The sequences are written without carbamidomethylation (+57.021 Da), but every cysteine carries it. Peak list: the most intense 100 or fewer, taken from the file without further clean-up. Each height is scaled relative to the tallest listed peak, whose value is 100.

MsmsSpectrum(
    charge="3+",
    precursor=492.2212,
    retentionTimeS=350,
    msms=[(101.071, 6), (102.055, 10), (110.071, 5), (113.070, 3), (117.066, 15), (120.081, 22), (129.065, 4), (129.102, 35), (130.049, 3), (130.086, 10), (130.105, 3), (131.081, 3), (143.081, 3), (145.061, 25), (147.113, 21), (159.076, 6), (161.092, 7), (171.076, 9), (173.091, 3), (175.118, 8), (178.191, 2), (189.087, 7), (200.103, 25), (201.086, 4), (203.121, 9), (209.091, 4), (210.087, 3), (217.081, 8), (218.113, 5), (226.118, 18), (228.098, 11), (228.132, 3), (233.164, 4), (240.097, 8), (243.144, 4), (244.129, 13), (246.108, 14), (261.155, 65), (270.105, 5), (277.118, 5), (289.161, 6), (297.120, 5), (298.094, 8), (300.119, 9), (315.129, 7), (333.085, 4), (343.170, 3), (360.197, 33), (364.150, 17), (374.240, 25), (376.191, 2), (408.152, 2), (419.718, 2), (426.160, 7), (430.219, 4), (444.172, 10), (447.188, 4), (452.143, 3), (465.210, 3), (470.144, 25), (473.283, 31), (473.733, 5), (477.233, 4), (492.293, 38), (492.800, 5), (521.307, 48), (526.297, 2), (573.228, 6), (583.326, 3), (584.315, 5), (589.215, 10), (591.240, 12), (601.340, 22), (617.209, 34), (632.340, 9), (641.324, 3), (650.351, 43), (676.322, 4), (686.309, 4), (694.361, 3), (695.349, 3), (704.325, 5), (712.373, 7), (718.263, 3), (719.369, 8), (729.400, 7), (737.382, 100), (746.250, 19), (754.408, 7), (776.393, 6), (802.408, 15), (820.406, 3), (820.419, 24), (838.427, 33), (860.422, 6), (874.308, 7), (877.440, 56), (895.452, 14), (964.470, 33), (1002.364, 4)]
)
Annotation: 175.118 y1, 289.161 y2, 360.197 y3, 473.283 y4, 601.340 y5, 729.400 y6, 298.094 b2, 470.144 b4, 617.209 b5, 746.250 b6, 874.308 b7, 1002.364 b8, 343.170 y3-NH3, 584.315 y5-NH3, 712.373 y6-NH3, 452.143 b4-H2O, 270.105 a2, 589.215 a5, 718.263 a6, 333.085 int(CGD), 101.071 imm Q, 102.055 imm E, 110.071 imm H, 120.081 imm F
Candidate: HCGDFEQQLANR - 99%
Elemental formula: C60H91N21O21S; Explained intensity: 23%; Observed mass: 1473.642 Da; Order not fixed by the main ion series: H1-C2, G3-D4

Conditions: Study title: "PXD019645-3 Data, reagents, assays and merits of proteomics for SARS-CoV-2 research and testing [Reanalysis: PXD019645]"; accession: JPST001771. Experimental condition: material: cells. Peptides were generated by digestion with trypsin. MS instrument: Orbitrap Fusion Lumos.